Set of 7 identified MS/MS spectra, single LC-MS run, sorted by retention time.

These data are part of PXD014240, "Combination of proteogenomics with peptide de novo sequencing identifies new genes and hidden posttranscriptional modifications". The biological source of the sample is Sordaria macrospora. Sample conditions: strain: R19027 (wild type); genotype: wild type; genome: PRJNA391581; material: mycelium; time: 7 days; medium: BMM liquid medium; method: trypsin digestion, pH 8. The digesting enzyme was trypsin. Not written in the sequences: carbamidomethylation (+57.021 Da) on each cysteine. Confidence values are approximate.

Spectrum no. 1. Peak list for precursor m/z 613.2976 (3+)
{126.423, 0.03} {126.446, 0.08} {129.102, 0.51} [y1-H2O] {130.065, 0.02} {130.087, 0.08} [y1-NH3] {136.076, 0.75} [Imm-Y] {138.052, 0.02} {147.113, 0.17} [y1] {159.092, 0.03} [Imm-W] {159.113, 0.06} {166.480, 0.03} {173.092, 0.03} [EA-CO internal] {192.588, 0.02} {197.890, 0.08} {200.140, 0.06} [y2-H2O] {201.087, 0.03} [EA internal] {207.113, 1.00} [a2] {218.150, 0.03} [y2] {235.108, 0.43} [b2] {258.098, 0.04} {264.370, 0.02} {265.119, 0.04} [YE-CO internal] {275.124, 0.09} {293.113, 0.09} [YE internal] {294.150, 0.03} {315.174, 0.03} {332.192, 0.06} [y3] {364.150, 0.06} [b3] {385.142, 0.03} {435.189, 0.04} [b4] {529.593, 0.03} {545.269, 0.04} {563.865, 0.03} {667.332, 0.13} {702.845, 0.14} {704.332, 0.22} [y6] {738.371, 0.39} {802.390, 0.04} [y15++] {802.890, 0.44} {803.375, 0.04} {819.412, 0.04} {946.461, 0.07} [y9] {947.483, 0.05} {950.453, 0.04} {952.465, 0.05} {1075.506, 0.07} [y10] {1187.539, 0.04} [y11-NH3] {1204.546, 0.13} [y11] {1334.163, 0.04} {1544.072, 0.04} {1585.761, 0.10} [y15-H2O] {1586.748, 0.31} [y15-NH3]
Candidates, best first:
1) AYEAAKEEGGKGWENAK: near certain
Bond coverage: 10 of 16
Source protein: NAD-dependent epimerase/dehydratase domain-containing protein (SMACR_00540, A0A8S9A1T6)
Observed mass: 1836.871 Da

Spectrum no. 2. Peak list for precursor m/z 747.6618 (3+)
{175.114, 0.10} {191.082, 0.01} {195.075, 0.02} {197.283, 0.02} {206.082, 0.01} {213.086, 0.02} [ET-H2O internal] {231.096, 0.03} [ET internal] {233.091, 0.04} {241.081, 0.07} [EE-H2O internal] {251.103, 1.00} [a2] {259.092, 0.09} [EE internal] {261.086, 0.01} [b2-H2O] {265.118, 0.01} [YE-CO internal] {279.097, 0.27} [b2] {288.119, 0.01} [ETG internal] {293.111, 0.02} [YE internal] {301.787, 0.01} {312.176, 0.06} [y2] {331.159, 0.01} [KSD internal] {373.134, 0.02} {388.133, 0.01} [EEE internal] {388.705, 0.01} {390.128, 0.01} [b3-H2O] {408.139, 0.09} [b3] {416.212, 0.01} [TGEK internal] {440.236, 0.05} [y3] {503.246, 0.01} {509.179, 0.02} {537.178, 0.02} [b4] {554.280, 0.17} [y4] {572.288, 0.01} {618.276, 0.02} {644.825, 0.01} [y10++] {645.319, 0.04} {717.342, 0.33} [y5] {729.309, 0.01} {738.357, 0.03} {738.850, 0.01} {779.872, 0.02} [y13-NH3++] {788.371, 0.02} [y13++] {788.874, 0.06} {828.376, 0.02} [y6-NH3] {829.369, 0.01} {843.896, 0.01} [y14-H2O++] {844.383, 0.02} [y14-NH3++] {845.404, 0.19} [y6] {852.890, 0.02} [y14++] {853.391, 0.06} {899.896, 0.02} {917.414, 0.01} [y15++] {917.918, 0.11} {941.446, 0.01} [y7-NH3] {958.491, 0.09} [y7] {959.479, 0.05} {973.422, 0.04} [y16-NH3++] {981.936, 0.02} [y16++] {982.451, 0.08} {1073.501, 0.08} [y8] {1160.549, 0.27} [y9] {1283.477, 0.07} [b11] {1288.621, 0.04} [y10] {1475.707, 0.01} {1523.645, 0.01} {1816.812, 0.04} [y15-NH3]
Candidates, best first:
1) DYEEETGEKSDLQYNQHR: near certain
Bond coverage: 13 of 17
Source protein: Interferon-related developmental regulator N-terminal domain-containing protein (SMACR_07832, A0A8S8ZRL4)
Observed mass: 2239.964 Da

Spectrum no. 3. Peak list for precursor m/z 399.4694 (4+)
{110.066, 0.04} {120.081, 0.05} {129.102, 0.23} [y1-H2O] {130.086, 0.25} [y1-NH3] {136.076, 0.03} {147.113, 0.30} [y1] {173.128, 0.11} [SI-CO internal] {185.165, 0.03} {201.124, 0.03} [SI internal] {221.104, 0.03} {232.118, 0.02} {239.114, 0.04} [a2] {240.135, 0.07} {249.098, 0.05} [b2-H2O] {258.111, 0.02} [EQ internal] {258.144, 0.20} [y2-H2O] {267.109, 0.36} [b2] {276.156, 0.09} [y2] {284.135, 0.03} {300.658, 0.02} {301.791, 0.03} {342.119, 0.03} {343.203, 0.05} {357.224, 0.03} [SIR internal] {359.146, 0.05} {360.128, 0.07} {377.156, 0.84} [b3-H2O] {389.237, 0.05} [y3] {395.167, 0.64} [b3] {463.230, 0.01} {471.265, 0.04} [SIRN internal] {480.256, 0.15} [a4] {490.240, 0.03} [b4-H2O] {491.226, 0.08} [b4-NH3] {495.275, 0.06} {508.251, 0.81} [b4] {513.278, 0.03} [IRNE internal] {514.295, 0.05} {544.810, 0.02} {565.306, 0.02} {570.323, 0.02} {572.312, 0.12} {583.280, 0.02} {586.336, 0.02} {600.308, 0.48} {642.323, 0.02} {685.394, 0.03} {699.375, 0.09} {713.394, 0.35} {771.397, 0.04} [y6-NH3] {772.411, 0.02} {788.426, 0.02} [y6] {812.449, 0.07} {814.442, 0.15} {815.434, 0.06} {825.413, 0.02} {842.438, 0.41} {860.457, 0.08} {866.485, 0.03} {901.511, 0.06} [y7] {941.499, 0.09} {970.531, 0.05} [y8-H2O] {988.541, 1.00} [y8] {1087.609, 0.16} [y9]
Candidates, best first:
1) HEQLVSIRNELEK: near certain
Bond coverage: 9 of 12
Source protein: Uncharacterized protein (SMACR_05521, A0A8S8ZW50)
Observed mass: 1593.848 Da

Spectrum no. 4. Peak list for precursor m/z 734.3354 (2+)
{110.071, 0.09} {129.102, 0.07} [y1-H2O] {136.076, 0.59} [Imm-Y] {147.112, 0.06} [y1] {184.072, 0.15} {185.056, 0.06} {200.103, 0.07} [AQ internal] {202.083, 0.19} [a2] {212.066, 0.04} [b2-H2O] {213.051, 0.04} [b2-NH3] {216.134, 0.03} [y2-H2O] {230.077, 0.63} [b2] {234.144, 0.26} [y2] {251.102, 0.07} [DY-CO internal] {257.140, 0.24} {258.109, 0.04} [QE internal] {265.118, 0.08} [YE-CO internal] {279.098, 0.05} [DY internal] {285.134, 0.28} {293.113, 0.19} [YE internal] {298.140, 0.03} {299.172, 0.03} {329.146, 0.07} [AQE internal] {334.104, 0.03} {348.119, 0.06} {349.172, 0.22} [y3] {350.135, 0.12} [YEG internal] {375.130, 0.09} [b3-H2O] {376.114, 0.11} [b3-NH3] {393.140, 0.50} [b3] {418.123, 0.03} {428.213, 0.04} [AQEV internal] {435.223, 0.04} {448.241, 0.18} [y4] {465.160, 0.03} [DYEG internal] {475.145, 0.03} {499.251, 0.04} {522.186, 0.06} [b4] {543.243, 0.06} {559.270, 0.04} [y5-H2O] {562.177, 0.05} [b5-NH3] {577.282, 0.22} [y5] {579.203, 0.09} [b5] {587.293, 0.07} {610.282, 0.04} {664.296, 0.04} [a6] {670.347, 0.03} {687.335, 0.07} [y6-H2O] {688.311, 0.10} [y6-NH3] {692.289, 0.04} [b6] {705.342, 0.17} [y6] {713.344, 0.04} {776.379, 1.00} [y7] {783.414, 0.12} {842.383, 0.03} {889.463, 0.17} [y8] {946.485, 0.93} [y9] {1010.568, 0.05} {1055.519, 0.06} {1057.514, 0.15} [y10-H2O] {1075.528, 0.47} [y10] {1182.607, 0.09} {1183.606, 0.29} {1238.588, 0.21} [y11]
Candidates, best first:
1) NDYEGIAQEVDSK: near certain
Bond coverage: 11 of 12
Source protein: Uncharacterized protein (SMACR_06298, A0A8S9A2Y9)
Observed mass: 1466.656 Da
Likely also present: ALNLNGTPVPNSNR, charge 2, m/z 733.89; its peaks: b3 299.172, y5 587.293, y7 783.414, y10 1055.519

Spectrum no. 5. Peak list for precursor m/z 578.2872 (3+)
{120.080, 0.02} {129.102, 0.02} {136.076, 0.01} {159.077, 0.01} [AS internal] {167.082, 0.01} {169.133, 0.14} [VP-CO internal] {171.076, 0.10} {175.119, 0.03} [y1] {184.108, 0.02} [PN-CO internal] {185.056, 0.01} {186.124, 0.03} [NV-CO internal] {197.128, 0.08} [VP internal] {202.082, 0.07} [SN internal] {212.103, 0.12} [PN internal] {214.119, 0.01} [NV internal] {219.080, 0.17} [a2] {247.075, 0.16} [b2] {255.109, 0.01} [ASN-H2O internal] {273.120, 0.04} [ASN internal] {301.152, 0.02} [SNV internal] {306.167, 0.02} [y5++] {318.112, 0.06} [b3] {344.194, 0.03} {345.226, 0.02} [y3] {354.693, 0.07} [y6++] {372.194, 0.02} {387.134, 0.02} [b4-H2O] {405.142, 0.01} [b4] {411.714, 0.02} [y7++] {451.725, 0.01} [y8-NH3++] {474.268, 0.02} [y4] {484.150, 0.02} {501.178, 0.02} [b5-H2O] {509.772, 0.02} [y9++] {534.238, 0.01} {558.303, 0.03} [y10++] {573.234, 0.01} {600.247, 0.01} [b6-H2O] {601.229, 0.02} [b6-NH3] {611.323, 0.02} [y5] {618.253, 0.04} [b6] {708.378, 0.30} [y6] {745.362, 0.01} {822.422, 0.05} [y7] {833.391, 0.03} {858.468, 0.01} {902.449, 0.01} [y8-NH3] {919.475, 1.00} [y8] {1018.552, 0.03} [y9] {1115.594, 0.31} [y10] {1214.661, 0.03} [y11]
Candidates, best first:
1) DMASNVPVPNPHEAVR: near certain
Bond coverage: 13 of 15
Source protein: Uncharacterized protein (SMACR_04720, A0A8S8ZJJ2)
Observed mass: 1731.840 Da

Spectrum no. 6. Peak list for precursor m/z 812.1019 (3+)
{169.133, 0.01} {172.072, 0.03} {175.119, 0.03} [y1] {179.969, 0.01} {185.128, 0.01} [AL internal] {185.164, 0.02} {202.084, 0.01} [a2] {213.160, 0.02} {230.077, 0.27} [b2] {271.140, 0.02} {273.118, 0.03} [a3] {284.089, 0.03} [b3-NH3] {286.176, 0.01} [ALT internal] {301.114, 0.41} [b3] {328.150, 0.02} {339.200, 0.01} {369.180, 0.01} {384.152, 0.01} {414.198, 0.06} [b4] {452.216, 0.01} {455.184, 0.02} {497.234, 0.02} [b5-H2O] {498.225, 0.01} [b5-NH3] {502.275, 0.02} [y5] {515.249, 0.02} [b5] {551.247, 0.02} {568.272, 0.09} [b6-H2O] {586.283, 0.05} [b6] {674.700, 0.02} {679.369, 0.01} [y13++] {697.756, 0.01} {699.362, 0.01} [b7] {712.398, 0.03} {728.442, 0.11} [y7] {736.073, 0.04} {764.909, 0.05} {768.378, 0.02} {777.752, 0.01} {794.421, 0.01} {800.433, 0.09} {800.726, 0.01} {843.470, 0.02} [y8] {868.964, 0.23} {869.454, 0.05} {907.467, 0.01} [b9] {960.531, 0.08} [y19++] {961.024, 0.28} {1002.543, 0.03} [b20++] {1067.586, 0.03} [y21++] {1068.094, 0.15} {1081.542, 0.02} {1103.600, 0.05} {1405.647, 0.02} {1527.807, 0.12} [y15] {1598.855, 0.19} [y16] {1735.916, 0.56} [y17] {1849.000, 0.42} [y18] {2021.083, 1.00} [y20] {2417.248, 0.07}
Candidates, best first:
1) NDALTAIHAGLTAARDDILAANAR: near certain
Bond coverage: 14 of 23
Source protein: glutamate-5-semialdehyde dehydrogenase (SMACR_08386, A0A8S8ZL34)
Observed mass: 2433.284 Da

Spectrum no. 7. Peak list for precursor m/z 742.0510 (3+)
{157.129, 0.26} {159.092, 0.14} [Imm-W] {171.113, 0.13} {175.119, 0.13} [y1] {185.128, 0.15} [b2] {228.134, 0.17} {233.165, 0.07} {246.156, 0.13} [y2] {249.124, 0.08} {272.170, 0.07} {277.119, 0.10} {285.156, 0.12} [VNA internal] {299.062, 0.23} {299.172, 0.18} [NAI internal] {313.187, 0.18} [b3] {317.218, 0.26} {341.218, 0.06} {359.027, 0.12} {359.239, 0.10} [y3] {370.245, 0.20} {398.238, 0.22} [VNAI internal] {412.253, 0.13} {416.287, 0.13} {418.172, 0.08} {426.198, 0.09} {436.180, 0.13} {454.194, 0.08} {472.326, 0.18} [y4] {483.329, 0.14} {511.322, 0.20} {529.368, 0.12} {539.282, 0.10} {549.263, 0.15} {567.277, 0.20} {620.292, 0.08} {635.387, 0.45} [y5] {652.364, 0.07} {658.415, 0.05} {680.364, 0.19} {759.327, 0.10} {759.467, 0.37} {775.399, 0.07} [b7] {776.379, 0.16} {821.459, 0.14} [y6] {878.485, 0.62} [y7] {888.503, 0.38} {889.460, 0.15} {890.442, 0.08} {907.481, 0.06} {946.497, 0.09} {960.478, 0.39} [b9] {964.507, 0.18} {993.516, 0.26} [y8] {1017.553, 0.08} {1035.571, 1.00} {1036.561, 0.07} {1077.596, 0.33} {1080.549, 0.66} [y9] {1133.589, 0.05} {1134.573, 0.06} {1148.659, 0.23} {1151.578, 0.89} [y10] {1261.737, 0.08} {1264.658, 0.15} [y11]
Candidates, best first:
1) AIQFTDVNAIASDGWYLLAR: near certain
Bond coverage: 14 of 19
Source protein: Tetratricopeptide repeat protein 1 (SMACR_08103, A0A8S8ZQF8)
Observed mass: 2223.131 Da